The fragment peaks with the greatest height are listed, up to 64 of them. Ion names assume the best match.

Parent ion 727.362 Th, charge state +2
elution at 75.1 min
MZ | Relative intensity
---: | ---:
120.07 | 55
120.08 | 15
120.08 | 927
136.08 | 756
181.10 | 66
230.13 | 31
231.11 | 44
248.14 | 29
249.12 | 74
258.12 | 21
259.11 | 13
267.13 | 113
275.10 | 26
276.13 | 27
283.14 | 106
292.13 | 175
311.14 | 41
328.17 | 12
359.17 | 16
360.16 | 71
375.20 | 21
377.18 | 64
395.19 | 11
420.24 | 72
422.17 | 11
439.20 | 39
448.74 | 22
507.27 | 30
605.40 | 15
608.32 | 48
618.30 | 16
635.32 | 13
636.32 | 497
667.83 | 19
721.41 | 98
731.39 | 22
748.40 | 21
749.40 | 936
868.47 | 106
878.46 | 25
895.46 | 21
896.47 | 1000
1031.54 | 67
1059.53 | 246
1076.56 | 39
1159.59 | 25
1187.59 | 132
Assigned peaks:
120.07	y1
267.13	y2
395.19	y3
420.24	b1
507.27	b2
636.32	b3
749.40	b4
896.47	b5
1059.53	b6
1187.59	b7
249.12	y2-H2O
377.18	y3-H2O
618.30	b3-H2O
731.39	b4-H2O
878.46	b5-H2O
608.32	a3
721.41	a4
868.47	a5
1031.54	a6
1159.59	a7
248.14	internal QF-CO
276.13	internal QF
283.14	internal FY-CO
292.13	internal YQ
311.14	internal FY
439.20	internal FYQ
120.08	imm(F)
136.08	imm(Y)
Best match: (+304.21)-DSEIFYQFT - 99%
Calculated mass: 1452.7098 Da; Explained intensity: 92%; Source protein: Prolyl endopeptidase (Prep, Q9QUR6); Position in protein: 391-399; Protein's organism: Mus musculus; Observed mass: 1452.709 Da; Termini: one end was not made by the enzyme; Residues whose order the peaks leave open: none

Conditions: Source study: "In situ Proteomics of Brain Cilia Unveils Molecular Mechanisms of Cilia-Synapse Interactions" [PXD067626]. The analysed material came from Mus musculus. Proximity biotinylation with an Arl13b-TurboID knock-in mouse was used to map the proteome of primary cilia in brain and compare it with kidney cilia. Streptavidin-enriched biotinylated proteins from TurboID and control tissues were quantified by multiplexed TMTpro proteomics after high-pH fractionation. Conditions of this sample: extract: streptavidin-enriched biotinylated proteins; fraction: fraction 4. Proteolysis was carried out with trypsin. Acquired with HCD fragmentation.